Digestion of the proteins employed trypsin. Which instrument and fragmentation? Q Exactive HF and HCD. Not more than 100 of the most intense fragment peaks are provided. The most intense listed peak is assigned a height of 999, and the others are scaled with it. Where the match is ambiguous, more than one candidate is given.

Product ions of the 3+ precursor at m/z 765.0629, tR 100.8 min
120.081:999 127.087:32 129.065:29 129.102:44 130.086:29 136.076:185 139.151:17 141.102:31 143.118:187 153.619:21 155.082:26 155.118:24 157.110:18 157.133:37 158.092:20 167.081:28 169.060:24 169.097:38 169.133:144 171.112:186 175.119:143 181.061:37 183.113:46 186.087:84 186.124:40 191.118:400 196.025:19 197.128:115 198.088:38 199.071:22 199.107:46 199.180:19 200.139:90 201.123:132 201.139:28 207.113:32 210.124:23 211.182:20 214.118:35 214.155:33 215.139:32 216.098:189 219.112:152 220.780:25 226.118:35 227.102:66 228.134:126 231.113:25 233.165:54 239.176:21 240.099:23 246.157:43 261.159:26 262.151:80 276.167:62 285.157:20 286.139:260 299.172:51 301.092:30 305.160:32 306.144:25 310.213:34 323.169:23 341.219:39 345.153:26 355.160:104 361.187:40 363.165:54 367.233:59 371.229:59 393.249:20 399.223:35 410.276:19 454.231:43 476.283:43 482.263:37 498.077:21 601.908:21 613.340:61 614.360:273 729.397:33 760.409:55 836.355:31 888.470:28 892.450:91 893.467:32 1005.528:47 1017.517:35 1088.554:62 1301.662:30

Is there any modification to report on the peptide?
No, none to report.

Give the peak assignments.
175.119 [y1 +R]; 262.151 [y2 +S]; 476.283 [y4 +TI]; 613.340 [y5 +H]; 760.409 [y6 +F]; 888.470 [y7 +Q]; 1017.517 [y8 +E]; 1088.554 [y9 +A]; 1301.662 [y11 +NV]; 219.112 [b2 +AF]; 306.144 [b3 +S]; 157.110 [y1-H2O]; 158.092 [y1-NH3]; 191.118 [a2]; 285.157 [internal ANV]; 299.172 [internal NLA]; 341.219 [internal LNL]; 345.153 [internal FSQ-H2O]; 363.165 [internal FSQ]; 120.081 [imm. F]

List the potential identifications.
1. AFSQFLNLANVAEQFHTISR [0.99]

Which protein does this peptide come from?
Phosphoenolpyruvate carboxylase (ppc, A0ABU5W889, Aeromonas caviae), residues 74 to 93 (shared; other genes: 2).

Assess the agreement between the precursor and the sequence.
The mass error is +0.8 ppm, as the calculated m/z is 765.0623.

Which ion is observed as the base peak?
The ion observed at m/z 120.081 is imm. F. It represents the immonium ion of phenylalanine.